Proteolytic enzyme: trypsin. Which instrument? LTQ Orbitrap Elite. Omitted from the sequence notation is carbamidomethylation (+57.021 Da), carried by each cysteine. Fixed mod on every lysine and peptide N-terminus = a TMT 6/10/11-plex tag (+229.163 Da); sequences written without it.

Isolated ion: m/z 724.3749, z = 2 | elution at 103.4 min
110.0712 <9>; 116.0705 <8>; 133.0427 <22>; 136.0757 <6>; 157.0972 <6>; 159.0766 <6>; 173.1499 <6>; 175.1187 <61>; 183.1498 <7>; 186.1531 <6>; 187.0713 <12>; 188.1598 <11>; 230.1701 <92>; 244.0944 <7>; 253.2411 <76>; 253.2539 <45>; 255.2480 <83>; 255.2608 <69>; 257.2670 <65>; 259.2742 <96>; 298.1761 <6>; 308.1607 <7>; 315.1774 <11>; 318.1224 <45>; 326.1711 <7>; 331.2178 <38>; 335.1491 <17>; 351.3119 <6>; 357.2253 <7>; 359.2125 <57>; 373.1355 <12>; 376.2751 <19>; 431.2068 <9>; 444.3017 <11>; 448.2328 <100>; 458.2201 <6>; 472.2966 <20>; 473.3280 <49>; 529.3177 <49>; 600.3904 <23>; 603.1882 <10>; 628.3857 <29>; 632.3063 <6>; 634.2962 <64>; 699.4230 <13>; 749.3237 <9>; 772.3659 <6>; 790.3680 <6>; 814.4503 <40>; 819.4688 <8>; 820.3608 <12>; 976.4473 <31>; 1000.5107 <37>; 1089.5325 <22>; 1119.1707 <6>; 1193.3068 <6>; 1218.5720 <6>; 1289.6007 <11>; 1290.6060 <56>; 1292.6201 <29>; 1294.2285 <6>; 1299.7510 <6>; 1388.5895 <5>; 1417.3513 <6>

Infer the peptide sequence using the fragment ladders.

Since the precursor at m/z 724.3749 has charge 2+, its neutral mass is 1446.735 Da.

y series | from C-terminus | start H2O + H+ (19.018):
y1 175.1187: +156.1009 = R
y2 335.1491: +160.0304 = C(+57.02)
y3 448.2328: +113.0837 = L/I
y ion 634.2962: +186.0634 = a gap, perhaps W, or A + D, or E + G
y ion 749.3237: +115.0275 = D
y ion 820.3608: +71.0371 = A
y ion 976.4473: +156.0865 = a gap, perhaps R, or G + V
y ion 1089.5325: +113.0852 = L/I
Going from the last y ion to the whole peptide (MH+): 358.21 = E with the terminal +229.16

Reading from the N-terminal end, the b series starts at a proton (1.007):
b1 359.2125: +358.2052 = E with the terminal +229.16
b2 472.2966: +113.0841 = L/I
b3 529.3177: +57.0211 = G
b4 628.3857: +99.0680 = V
b5 699.4230: +71.0373 = A
b6 814.4503: +115.0273 = D
b ion 1000.5107: +186.0604 = a gap, perhaps W, or A + D, or E + G
The gap from the last b ion to the whole peptide (MH+, less water) is 429.22, which corresponds to a gap (residues unknown)

Reading, N- to C-terminus: ELGVAD<186.0604>LCR (unresolved stretches are given as masses). Any L could be I.

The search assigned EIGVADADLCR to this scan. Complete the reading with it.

186.0604 Da is AD, whose residues add up to 186.064.
Total: 1446.734 Da calculated, 1446.735 Da from the precursor.

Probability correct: 99%
Peak identities:
y1	175.1187
y2	335.1491
y3	448.2328
y5	634.2962
y6	749.3237
y7	820.3608
y9	976.4473
y10	1089.5325
b1	359.2125
b2	472.2966
b3	529.3177
b4	628.3857
b5	699.4230
b6	814.4503
b8	1000.5107
y2-NH3	318.1224
y3-NH3	431.2068
a1	331.2178
a2	444.3017
a4	600.3904
int GV	157.0972
int AD-CO	159.0766
int AD	187.0713
int ADAD	373.1355
C(cam) immonium	133.0427
whole tag	230.1701